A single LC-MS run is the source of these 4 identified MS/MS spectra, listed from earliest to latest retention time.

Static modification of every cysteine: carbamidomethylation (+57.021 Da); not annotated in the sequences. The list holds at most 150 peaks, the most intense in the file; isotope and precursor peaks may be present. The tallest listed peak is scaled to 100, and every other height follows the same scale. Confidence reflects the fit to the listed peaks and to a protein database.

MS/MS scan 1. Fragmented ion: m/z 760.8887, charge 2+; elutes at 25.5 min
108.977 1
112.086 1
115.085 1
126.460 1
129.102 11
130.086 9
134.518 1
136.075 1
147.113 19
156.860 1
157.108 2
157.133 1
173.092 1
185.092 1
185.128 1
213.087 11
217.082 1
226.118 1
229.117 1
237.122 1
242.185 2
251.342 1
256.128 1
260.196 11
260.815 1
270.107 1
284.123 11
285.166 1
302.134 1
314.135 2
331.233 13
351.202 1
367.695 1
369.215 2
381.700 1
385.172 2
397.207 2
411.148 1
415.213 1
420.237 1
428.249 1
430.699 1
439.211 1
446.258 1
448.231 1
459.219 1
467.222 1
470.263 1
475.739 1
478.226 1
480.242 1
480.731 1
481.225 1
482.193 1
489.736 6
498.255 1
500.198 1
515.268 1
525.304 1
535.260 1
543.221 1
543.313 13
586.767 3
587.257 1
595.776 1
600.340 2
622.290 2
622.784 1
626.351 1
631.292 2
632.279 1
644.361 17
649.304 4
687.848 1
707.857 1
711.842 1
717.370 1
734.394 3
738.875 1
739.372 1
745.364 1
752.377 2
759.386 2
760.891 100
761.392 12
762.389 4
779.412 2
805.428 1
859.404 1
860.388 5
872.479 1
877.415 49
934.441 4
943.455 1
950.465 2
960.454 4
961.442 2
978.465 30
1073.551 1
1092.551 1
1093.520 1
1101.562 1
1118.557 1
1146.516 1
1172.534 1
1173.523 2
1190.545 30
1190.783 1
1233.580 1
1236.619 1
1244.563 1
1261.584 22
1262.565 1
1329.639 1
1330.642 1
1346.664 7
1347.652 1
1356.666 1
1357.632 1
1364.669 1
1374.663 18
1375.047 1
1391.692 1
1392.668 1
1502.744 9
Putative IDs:
#1 RQYSNIDTPDALK | near certain
Modifications: none; Precursor mass error: -0.1 ppm
Peak labels: 147.11 [y1]; 260.20 [y2]; 331.23 [y3]; 446.26 [y4]; 543.31 [y5]; 644.36 [y6]; 872.48 [y8]; 1073.55 [y10]; 1236.62 [y11]; 1364.67 [y12]; 285.17 [b2]; 448.23 [b3]; 535.26 [b4]; 649.30 [b5]; 381.70 [b6++]; 877.42 [b7]; 439.21 [b7++]; 978.47 [b8]; 489.74 [b8++]; 1190.55 [b10]; 595.78 [b10++]; 1261.58 [b11]; 631.29 [b11++]; 1374.66 [b12]; 129.10 [y1-H2O]; 130.09 [y1-NH3]; 242.19 [y2-H2O]; 428.25 [y4-H2O]; 525.30 [y5-H2O]; 626.35 [y6-H2O]; 1346.66 [y12-H2O]; 632.28 [b5-NH3]; 745.36 [b6-NH3]; 859.40 [b7-H2O]; 860.39 [b7-NH3]; 430.70 [b7-NH3++]; 960.45 [b8-H2O]; 961.44 [b8-NH3]; 480.73 [b8-H2O++]; 481.23 [b8-NH3++]; 1172.53 [b10-H2O]; 1173.52 [b10-NH3]; 586.77 [b10-H2O++]; 587.26 [b10-NH3++]; 1244.56 [b11-NH3]; 622.29 [b11-H2O++]; 622.78 [b11-NH3++]; 1356.67 [b12-H2O]; 1357.63 [b12-NH3]; 420.24 [a3]; 950.47 [a8]; 1233.58 [a11]; 752.38 [precursor-NH3++]; 760.89 [precursor++]; 157.13 [int AL-CO]; 185.09 [int PD-CO]; 185.13 [int AL]; 213.09 [int PD]; 217.08 [int DT]; 229.12 [int ID]; 284.12 [int PDA]; 314.14 [int DTP]; 385.17 [int TPDA]; 397.21 [int PDAL]; 478.23 [int YSNI]; 112.09 [imm. R-NH3]; 136.08 [imm. Y]; 761.39 [precursor++ iso1]

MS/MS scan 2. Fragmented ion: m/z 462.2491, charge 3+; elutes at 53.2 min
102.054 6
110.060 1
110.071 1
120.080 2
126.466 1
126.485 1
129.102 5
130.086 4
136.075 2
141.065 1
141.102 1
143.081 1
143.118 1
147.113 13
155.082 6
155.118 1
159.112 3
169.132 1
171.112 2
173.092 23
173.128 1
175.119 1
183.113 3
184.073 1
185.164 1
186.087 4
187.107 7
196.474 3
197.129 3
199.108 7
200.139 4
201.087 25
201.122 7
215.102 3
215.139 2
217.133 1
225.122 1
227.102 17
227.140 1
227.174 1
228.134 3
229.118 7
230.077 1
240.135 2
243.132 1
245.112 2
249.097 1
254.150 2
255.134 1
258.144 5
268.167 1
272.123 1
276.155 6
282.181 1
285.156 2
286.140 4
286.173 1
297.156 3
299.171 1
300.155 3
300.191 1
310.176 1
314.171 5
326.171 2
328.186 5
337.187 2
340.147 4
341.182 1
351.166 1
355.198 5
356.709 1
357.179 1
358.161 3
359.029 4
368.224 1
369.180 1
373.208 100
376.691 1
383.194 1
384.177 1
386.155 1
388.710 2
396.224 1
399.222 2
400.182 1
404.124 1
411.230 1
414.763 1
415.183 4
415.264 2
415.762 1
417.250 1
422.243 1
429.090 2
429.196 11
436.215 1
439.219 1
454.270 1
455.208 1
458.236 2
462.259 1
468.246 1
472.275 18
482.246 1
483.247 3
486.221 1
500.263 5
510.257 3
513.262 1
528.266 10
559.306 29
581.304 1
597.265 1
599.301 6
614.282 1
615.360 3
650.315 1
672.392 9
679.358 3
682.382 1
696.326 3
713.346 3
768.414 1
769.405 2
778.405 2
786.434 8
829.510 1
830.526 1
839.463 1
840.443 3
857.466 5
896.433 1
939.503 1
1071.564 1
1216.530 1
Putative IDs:
#1 AELDVANLSVPEK | near certain
Modifications: none; Precursor mass error: +0.7 ppm
Peak labels: 147.11 [y1]; 276.16 [y2]; 373.21 [y3]; 187.11 [y3++]; 472.28 [y4]; 559.31 [y5]; 672.39 [y6]; 786.43 [y7]; 857.47 [y8]; 1071.56 [y10]; 201.09 [b2]; 314.17 [b3]; 429.20 [b4]; 528.27 [b5]; 599.30 [b6]; 713.35 [b7]; 129.10 [y1-H2O]; 130.09 [y1-NH3]; 258.14 [y2-H2O]; 355.20 [y3-H2O]; 454.27 [y4-H2O]; 328.19 [y6-NH3++]; 769.41 [y7-NH3]; 839.46 [y8-H2O]; 840.44 [y8-NH3]; 939.50 [y9-NH3]; 510.26 [b5-H2O]; 696.33 [b7-NH3]; 896.43 [b9-NH3]; 173.09 [a2]; 286.17 [a3]; 143.12 [int VA-CO]; 169.13 [int VP-CO]; 171.11 [int VA]; 173.13 [int LS-CO]; 183.11 [int LS-H2O]; 186.09 [int AN]; 197.13 [int VP]; 199.11 [int PE-CO]; 200.14 [int NL-CO]; 201.12 [int LS]; 215.10 [int DV]; 215.14 [int EL-CO]; 225.12 [int EL-H2O]; 227.10 [int PE]; 228.13 [int NL]; 229.12 [int LD]; 243.13 [int EL]; 282.18 [int LSV-H2O]; 285.16 [int VAN]; 286.14 [int DVA]; 299.17 [int ANL]; 300.19 [int LSV]; 326.17 [int VPE]; 358.16 [int ELD]; 399.22 [int LDVA]; 400.18 [int DVAN]; 102.05 [imm. E]

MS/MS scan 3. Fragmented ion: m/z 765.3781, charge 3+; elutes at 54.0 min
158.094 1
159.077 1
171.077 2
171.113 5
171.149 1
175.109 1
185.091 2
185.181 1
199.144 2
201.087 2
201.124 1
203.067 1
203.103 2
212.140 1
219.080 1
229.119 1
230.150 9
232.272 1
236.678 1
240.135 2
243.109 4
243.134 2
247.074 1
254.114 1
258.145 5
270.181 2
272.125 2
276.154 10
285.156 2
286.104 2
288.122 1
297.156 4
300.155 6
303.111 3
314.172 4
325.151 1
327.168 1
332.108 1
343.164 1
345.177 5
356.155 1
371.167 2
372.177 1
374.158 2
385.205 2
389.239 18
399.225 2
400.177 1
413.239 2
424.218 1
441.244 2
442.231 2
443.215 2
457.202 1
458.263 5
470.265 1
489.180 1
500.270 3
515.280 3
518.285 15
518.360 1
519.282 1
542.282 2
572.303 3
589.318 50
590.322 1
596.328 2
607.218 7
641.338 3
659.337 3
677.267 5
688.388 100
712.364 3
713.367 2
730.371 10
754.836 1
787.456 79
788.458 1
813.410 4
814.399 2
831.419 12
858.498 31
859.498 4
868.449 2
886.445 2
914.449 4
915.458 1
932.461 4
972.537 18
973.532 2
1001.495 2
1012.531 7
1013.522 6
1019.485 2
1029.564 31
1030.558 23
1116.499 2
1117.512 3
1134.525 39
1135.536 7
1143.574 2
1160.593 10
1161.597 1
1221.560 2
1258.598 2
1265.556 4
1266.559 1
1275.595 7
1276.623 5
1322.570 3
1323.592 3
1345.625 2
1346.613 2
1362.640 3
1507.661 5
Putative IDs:
#1 TKDLGGSATTSDMGNAVVAELEK | near certain
Modifications: none; Precursor mass error: +0.7 ppm
Peak labels: 276.15 [y2]; 389.24 [y3]; 518.29 [y4]; 589.32 [y5]; 688.39 [y6]; 787.46 [y7]; 858.50 [y8]; 972.54 [y9]; 1029.56 [y10]; 1160.59 [y11]; 1362.64 [y13]; 230.15 [b2]; 345.18 [b3]; 458.26 [b4]; 515.28 [b5]; 258.15 [b5++]; 572.30 [b6]; 659.34 [b7]; 730.37 [b8]; 831.42 [b9]; 932.46 [b10]; 1019.49 [b11]; 1134.53 [b12]; 1265.56 [b13]; 1322.57 [b14]; 1507.66 [b16]; 500.27 [y4-H2O]; 1012.53 [y10-NH3]; 1143.57 [y11-NH3]; 1258.60 [y12-NH3]; 1345.63 [y13-NH3]; 212.14 [b2-H2O]; 327.17 [b3-H2O]; 712.36 [b8-H2O]; 813.41 [b9-H2O]; 814.40 [b9-NH3]; 914.45 [b10-H2O]; 1001.50 [b11-H2O]; 1116.50 [b12-H2O]; 1117.51 [b12-NH3]; 159.08 [int SA]; 171.11 [int LG]; 171.15 [int VV-CO]; 175.11 [int TT-CO]; 185.09 [int TT-H2O]; 199.14 [int VV]; 201.09 [int AE]; 201.12 [int DL-CO]; 203.07 [int SD]; 203.10 [int TT]; 219.08 [int DM-CO]; 229.12 [int DL]; 243.11 [int GNA]; 243.13 [int EL]; 247.07 [int DM]; 270.18 [int AVV]; 285.16 [int NAV]; 300.16 [int VAE]; 303.11 [int MGN]; 314.17 [int AEL]; 372.18 [int ELE]; 399.23 [int VVAE]; 413.24 [int VAEL]; 443.22 [int AELE]; 590.32 [y5 iso1]; 713.37 [b8-H2O iso1]; 788.46 [y7 iso1]; 859.50 [y8 iso1]; 915.46 [b10-H2O iso1]; 973.53 [y9 iso1]; 1135.54 [b12 iso1]; 1161.60 [y11 iso1]; 1266.56 [b13 iso1]

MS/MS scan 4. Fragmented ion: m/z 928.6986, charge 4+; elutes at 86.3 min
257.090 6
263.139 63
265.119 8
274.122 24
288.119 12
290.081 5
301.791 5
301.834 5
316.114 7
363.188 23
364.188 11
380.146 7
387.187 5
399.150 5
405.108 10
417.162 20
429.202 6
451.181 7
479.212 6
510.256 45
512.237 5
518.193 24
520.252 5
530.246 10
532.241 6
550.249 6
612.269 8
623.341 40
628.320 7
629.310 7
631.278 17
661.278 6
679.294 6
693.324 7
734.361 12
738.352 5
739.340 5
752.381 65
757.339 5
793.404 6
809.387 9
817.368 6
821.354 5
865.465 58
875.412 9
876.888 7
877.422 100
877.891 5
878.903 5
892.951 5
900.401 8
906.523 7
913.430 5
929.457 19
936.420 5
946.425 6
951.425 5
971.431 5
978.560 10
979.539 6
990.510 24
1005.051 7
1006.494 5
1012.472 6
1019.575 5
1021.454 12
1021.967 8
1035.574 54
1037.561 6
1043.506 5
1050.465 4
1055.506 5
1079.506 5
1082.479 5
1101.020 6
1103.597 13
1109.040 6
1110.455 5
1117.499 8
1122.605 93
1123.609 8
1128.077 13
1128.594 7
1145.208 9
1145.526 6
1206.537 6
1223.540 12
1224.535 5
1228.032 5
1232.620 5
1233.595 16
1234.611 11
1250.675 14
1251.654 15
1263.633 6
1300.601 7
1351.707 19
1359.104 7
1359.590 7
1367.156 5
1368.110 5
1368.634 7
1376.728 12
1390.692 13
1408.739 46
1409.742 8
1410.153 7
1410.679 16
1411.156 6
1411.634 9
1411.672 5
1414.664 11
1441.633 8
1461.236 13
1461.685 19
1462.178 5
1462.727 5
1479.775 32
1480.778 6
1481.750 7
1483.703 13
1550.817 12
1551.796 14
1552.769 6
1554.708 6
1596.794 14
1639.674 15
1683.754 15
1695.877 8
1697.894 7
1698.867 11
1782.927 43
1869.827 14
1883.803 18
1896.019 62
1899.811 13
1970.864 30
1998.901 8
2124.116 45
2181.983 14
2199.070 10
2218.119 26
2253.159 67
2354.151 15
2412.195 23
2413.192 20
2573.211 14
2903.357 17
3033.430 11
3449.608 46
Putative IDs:
#1 VYTDAELTSCAFHPDGHLFAAGTQSGLIEIFDTK | near certain
Modifications: only the fixed ones; Precursor mass error: +2.4 ppm
Peak labels: 363.19 [y3]; 510.26 [y4]; 623.34 [y5]; 752.38 [y6]; 865.47 [y7]; 978.56 [y8]; 1035.57 [y9]; 1122.61 [y10]; 1250.68 [y11]; 1351.71 [y12]; 1408.74 [y13]; 1479.78 [y14]; 1550.82 [y15]; 1697.89 [y16]; 2354.15 [y22]; 1410.15 [y26++]; 3033.43 [y28]; 3449.61 [y32]; 263.14 [b2]; 479.21 [b4]; 550.25 [b5]; 679.29 [b6]; 951.43 [b17++]; 734.36 [y6-H2O]; 1462.73 [y14-NH3]; 2199.07 [y21-H2O]; 2903.36 [y27-NH3]; 532.24 [b5-H2O]; 661.28 [b6-H2O]; 875.41 [b8-H2O]; 1883.80 [b17-H2O]; 1359.10 [b26-NH3++]; 265.12 [int YT]; 288.12 [int TDA]; 316.11 [int DAE]; 380.15 [int YTD]; 417.16 [int TDAE]; 429.20 [int DAEL]; 451.18 [int YTDA]; 520.25 [int PDGHL]; 364.19 [y3 iso1]; 1123.61 [y10 iso1]; 1409.74 [y13 iso1]; 1480.78 [y14 iso1]

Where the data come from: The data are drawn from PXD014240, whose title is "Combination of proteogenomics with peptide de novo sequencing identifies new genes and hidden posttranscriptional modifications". Sample organism: Sordaria macrospora. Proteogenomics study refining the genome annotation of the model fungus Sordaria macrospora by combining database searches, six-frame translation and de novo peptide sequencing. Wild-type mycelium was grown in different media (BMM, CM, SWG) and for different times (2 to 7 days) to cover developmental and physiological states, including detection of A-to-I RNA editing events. Experimental condition: strain: R19027 (wild type); genotype: wild type; genome: PRJNA391581; material: mycelium; time: 7 days; medium: BMM liquid medium; method: trypsin digestion, pH 8. Enzymatic digestion was performed using trypsin.